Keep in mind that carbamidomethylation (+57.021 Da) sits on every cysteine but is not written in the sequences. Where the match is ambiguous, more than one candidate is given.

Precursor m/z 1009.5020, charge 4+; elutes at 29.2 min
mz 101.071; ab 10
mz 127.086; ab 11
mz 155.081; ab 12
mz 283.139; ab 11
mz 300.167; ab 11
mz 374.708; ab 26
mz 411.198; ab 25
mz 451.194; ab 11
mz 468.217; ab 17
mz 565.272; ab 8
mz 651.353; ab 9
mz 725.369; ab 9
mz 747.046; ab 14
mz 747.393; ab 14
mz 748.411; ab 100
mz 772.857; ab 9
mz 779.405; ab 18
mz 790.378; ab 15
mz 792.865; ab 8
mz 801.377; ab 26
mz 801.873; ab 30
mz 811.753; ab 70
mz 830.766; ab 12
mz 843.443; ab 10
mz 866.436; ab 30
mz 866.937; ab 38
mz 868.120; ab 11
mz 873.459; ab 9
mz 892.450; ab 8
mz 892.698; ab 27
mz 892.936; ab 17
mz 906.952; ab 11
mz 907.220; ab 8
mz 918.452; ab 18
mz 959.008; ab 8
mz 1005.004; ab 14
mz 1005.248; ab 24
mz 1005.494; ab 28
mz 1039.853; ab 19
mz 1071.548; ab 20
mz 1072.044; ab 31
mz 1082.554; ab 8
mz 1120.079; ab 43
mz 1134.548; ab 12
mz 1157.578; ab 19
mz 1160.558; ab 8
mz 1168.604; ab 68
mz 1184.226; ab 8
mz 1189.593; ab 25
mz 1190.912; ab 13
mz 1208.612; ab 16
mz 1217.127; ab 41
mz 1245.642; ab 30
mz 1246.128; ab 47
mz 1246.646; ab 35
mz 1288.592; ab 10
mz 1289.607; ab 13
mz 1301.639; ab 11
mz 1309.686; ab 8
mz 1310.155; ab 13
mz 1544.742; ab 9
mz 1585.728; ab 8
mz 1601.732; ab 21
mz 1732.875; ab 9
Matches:
  GPQQGPPQQGGQQQQGPPPPQGKPQGPPQQGGHPPPPQGR as its M+1 isotope 0.90
PTMs: none; Chemical formula: C173H265N59O54; Calculated mass: 4032.9804 Da; Matched intensity: 68%; Protein: Salivary acidic proline-rich phosphoprotein 1/2 (PRH1, P02810); Location: 68-107
Peaks accounted for: y7 at 748.411, y24^3+ at 811.753, y23^2+ at 1168.604, y22^2+ at 1120.079, y24^2+ at 1217.127, y17^2+ M+1 at 866.937, y21^2+ M+1 at 1072.044, y25^2+ at 1245.642, y17^2+ at 866.436, parent-NH3^4+ M+2 at 1005.494, y7^2+ at 374.708, y35^3+ at 1189.593, b4 at 411.198, parent-NH3^4+ M+1 at 1005.248, b16 at 1601.732, y21^2+ at 1071.548, y23^3+ at 779.405, b9 at 918.452, b5 at 468.217, y36^3+ at 1208.612, b8 at 790.378, y22^3+ at 747.046, parent-NH3^4+ at 1005.004, y25^3+ at 830.766, b2 at 155.081, a2 at 127.086, b5-NH3 at 451.194, b3 at 283.139, immonium Q at 101.071, b13 at 1288.592, y6 at 651.353, y26^3+ at 873.459, y14^2+ at 725.369, b15 at 1544.742, b6 at 565.272, y19^2+ at 959.008, b12 at 1160.558, y26^2+ at 1309.686

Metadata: Organism of origin: Homo sapiens. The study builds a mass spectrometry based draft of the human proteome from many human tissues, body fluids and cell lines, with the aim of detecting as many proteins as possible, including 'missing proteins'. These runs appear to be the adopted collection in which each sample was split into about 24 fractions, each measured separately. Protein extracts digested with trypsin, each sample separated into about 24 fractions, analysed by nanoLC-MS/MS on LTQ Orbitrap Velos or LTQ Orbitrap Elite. How were the ions fragmented? By HCD.